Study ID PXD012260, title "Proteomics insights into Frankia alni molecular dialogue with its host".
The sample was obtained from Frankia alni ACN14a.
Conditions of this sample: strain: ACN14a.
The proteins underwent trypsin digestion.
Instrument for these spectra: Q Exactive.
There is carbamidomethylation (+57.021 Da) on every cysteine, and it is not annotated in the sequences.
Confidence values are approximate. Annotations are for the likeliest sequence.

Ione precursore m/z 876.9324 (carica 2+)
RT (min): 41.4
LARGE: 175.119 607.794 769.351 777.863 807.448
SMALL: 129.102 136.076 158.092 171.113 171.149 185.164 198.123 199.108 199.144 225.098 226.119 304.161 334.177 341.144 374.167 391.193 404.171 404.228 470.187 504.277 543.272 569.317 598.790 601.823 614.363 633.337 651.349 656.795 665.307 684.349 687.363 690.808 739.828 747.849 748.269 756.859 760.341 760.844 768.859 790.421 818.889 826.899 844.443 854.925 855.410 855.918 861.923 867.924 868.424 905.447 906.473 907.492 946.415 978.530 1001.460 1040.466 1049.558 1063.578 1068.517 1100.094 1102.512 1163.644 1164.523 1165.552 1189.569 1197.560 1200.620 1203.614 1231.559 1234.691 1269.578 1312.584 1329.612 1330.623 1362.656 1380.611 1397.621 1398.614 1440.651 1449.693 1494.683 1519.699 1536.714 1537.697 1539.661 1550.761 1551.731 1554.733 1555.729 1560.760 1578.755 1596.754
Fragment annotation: 175.119 y1 +R, 304.161 y2 +E, 391.193 y3 +S, 504.277 y4 +I, 651.349 y5 +F, 807.448 y6 +R, 543.272 y8^2 +YD, 607.794 y9^2 +E, 1329.612 y10 +D, 665.307 y10^2, 1554.733 y12 +PQ, 777.863 y12^2, 199.144 b2 +VV, 946.415 b8, 1102.512 b9 +R, 1362.656 b11 +FI, 1449.693 b12 +S, 1578.755 b13 +E, 158.092 y1-NH3, 374.167 y3-NH3, 633.337 y5-H2O, 790.421 y6-NH3, 905.447 y7-NH3, 1068.517 y8-NH3, 1197.560 y9-NH3, 598.790 y9-H2O^2, 1312.584 y10-NH3, 656.795 y10-NH3^2, 1440.651 y11-NH3, 1536.714 y12-H2O, 1537.697 y12-NH3, 768.859 y12-H2O^2, 769.351 y12-NH3^2, 818.889 y13-NH3^2, 171.149 a2, 867.924 parent-H2O^2, 868.424 parent-NH3^2, 198.123 internal-PQ-CO, 226.119 internal-PQ, 341.144 internal-PQD, 470.187 internal-PQDE, 136.076 imm Y
Assignment: VVPQDEYDRFISER, probability 99%
Formula: C77H117N21O26
Precursor mass error: +1.4 ppm
Intensity explained: 72%
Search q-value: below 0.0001
Protein: Cytochrome c oxidase subunit 2 (cyoA, Q0RFI0)
Residues the ladder does not order: P3-Q4, Y7-D8